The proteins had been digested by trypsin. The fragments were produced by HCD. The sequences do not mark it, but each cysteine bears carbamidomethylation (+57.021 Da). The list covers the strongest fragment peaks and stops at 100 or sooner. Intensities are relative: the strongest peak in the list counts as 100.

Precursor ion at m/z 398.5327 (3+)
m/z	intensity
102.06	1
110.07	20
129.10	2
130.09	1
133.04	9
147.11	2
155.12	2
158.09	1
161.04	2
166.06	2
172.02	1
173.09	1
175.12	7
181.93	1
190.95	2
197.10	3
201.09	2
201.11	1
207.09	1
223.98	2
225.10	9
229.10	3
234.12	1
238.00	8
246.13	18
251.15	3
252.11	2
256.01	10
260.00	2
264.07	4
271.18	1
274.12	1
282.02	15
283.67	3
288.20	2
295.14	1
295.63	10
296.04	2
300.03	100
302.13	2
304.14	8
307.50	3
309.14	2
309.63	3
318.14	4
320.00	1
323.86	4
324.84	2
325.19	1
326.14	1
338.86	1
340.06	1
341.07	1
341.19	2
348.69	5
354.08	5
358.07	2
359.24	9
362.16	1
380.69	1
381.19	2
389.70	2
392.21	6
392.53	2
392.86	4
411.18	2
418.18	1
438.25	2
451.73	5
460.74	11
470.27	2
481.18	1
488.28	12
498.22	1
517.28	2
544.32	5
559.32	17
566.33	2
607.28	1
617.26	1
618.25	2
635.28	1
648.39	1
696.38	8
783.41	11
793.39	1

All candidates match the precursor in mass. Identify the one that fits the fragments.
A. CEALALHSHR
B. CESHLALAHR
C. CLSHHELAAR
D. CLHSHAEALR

D, sequence CLHSHAEALR. Matching b and y ions: 2 for A, 2 for B, 10 for C and 16 for D.

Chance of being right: 0.99
Identified fragments: E immonium (102.06); H immonium (110.07); a1 (133.04); y1-17 (158.09); y1 (175.12); a2 (246.13); y2-17 (271.18); b2 (274.12); y2 (288.20); y8^3 (307.50); b5-18^2 (309.14); b5^2 (318.14); y6^2 (348.69); y3 (359.24); internal HSH (362.16); y7^2 (392.21); prec-18^3 (392.53); prec-17^3 (392.86); b3 (411.18); b7^2 (418.18); y8-18^2 (451.73); y8^2 (460.74); y4-18 (470.27); y4 (488.28); y9^2 (517.28); y5 (559.32); b5-18 (617.26); b5 (635.28); y6 (696.38); y7 (783.41)